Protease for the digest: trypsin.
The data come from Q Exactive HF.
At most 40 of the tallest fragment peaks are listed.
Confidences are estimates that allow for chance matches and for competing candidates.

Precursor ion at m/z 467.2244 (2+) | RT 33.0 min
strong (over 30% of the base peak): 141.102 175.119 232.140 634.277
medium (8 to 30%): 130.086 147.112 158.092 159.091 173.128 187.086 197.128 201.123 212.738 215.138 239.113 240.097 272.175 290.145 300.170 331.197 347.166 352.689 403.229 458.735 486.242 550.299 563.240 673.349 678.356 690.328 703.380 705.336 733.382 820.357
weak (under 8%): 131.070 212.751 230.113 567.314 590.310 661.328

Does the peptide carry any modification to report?
No, there is none to report.

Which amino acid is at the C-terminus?
R, that is, arginine.

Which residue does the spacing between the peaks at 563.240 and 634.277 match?
For a gap of 71.037, the match is alanine (A), with residue mass 71.037.

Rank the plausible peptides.
- IWATDDGR | very high, 99%

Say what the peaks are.
  158.092 y1-17
  159.091 imm W
  175.119 y1
  232.140 y2
  272.175 a2
  300.170 b2
  347.166 y3
  563.240 y5
  634.277 y6
  820.357 y7

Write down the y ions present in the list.
y1, y2, y3, y5, y6 and y7.